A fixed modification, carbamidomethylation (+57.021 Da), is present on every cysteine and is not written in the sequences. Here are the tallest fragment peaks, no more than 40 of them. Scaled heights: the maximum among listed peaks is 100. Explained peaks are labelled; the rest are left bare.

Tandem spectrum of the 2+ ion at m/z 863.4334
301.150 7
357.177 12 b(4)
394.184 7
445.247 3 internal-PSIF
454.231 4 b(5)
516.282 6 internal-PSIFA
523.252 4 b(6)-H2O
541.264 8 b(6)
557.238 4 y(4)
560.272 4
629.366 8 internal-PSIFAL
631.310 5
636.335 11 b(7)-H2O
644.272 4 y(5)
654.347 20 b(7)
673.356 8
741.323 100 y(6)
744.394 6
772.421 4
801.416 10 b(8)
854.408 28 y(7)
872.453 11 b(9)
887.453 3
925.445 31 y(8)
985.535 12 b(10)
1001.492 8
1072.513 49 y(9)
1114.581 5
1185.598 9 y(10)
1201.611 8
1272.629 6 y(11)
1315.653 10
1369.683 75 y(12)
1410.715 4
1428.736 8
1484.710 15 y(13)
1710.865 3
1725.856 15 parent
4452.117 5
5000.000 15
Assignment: GAIDPSIFALPSYCSK - very high
Calculated mass: 1724.8444 Da; Precursor error: +4.6 ppm; Explained intensity: 80%; Cleavages seen: 10 of 15; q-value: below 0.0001; Order not shown by the fragments: G1-I3, Y13-K16

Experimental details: The sample was prepared from Adineta vaga. Proteins were proteolysed with trypsin. Measured on timsTOF Pro.